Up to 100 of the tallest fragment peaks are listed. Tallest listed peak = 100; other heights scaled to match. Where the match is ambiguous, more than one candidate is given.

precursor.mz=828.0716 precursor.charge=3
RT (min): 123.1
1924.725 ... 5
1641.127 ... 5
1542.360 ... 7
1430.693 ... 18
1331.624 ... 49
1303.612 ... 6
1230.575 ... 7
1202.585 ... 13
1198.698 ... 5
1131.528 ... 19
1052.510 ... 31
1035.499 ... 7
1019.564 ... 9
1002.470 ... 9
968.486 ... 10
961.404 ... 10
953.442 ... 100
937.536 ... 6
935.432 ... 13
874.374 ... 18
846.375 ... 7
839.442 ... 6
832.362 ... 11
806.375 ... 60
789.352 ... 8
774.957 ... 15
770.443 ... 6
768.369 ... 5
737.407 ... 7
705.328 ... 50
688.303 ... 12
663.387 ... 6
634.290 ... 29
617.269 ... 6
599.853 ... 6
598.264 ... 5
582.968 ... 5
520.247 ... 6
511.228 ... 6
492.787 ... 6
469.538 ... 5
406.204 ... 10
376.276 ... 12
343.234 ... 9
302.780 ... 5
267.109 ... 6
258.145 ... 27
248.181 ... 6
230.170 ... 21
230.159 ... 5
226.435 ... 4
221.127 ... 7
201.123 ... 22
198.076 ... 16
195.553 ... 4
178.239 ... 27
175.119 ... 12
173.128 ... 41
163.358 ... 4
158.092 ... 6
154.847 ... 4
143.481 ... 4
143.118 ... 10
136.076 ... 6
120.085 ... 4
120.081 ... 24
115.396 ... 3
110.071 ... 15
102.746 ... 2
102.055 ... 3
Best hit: SLGISPFHEYAEVVFTANNSGSR (confidence 99%)
Elemental formula: C110H164N30O36 | Theoretical neutral mass: 2481.1925 Da | Precursor mass error: +0.2 ppm | Matched intensity: 63% | Source protein: Transthyretin (TTR, M3WEV9) | Protein's organism: Felis catus | Neutral mass: 2481.193 Da
Identified fragments:
ion	m/z
Imm-E	102.055
Imm-H	110.071
Imm-F	120.081
Imm-Y	136.076
y1-NH3	158.092
a2	173.128
y1	175.119
b2	201.123
b3	258.145
int(HE)	267.109
y4	406.204
int(PFHE)	511.228
y5	520.247
y6-NH3	617.269
y6	634.290
y7-NH3	688.303
y7	705.328
y8-NH3	789.352
y8	806.375
b8	839.442
y9-H2O	935.432
y9	953.442
b9	968.486
y10	1052.510
b11	1202.585
b12	1331.624
b13	1430.693

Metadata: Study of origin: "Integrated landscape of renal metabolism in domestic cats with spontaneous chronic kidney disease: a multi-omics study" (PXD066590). Organism(s): Felis catus. Conditions of this sample: material: kidney medulla. The proteins underwent trypsin digestion. MS/MS acquired on Orbitrap Fusion Lumos.